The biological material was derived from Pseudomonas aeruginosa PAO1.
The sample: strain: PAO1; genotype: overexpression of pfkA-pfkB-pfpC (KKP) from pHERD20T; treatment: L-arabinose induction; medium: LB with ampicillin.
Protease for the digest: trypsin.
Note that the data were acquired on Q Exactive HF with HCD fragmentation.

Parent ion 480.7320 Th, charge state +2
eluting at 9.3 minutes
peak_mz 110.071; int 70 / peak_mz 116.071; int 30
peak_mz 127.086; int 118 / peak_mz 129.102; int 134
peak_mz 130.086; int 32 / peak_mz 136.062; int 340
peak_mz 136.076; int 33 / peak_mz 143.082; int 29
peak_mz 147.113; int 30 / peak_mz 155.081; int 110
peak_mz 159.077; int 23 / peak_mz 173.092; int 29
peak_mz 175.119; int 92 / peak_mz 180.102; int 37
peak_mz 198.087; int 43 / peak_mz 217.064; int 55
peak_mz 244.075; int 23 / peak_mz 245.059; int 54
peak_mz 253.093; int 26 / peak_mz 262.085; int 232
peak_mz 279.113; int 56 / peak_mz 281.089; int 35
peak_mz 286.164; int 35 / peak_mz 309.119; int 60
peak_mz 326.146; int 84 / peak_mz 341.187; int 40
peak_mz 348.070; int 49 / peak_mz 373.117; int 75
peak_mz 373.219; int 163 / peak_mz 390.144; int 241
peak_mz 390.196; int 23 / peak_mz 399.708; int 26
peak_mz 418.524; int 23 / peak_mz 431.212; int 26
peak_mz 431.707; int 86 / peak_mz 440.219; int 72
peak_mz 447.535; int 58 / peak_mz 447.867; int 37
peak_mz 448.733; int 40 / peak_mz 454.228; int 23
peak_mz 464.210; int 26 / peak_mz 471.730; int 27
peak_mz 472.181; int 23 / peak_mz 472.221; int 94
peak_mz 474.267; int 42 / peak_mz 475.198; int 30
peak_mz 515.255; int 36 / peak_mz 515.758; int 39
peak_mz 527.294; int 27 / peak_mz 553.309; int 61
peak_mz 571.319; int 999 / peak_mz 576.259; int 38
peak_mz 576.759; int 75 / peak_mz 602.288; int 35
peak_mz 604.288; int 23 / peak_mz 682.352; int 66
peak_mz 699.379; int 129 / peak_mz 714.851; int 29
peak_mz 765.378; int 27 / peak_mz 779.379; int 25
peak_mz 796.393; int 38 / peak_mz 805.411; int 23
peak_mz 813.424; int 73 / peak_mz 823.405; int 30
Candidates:
1. M[+15.9949]NQPTPTR	very strong
PTMs: oxidation on M1 | Chemical formula: C38H65N13O14S | Share of listed intensity explained: 55% | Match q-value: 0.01
Fragment assignments: y5 at 571.319; b3 at 390.144; b2 at 262.085; y3 at 373.219; y6 at 699.379; p-NH3(2+) at 472.221; y1 at 175.119; b3-CH4SO at 326.146; b3-NH3 at 373.117; y7 at 813.424; y6-NH3 at 682.352; y5-H2O at 553.309; b2-NH3 at 245.059; b2-CH4SO at 198.087; y4 at 474.267; p-CH4SO(2+) at 448.733; y6-H2O(2+) at 341.187; y7-NH3 at 796.393; y5(2+) at 286.164; p-H2O(2+) at 471.730; b2-H2O at 244.075